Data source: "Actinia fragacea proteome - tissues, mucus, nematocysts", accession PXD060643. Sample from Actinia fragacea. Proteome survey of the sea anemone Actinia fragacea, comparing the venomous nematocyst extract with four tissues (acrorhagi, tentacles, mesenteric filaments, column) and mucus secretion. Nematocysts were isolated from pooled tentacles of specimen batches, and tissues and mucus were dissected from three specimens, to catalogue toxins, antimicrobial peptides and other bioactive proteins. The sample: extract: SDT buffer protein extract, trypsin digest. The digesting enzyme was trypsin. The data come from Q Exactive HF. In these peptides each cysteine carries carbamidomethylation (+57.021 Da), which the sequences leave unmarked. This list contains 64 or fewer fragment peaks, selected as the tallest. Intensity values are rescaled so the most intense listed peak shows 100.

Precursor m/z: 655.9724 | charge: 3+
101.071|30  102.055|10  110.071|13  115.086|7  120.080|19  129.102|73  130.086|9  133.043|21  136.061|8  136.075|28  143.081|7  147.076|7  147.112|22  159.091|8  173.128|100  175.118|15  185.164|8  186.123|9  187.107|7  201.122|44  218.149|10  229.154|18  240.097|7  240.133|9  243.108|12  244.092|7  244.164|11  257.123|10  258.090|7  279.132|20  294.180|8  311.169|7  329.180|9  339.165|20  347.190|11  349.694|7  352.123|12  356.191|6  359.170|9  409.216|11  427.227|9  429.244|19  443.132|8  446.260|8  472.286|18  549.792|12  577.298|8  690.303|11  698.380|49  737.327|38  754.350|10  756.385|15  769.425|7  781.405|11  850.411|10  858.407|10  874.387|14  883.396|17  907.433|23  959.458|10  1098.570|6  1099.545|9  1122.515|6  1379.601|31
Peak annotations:
| m/z | ion |
|---|---|
| 175.118 | y1 |
| 472.286 | y4 |
| 698.380 | y6 |
| 349.694 | y6^2+ |
| 858.407 | y7 |
| 959.458 | y8 |
| 1122.515 | y9 |
| 1379.601 | y11 |
| 690.303 | y11^2+ |
| 754.350 | y12^2+ |
| 883.396 | y14^2+ |
| 201.122 | b2 |
| 874.387 | y14-18^2+ |
| 173.128 | a2 |
| 102.055 | immonium E |
| 133.043 | immonium C(cam) |
| 136.075 | immonium Y |
Call: TVEEKPCYTCPESPIR
Confidence: 0.99
Modifications: only the fixed ones; Mass error: -0.9 ppm; Backbone bonds with an ion: 9 of 15; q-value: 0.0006